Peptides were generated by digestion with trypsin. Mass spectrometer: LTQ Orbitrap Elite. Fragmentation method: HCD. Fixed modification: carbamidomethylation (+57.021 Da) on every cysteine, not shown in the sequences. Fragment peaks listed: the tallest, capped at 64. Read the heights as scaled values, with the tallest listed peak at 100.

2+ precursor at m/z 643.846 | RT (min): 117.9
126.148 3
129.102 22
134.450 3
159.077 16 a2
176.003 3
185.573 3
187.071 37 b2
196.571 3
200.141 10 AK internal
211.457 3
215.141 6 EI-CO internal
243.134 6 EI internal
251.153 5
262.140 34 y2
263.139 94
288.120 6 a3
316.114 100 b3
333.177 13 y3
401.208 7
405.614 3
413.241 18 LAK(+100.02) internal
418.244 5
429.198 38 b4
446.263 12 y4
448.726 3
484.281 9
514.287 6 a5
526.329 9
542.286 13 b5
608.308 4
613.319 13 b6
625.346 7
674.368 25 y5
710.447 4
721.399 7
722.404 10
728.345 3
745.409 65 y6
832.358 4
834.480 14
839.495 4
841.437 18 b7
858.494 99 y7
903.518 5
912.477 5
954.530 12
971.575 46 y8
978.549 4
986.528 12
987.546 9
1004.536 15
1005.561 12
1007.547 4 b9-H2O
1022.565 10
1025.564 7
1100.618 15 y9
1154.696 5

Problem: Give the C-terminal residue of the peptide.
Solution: D = aspartate.

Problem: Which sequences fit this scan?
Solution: {"DAEILAK(+100.02)IAKD": 0.99}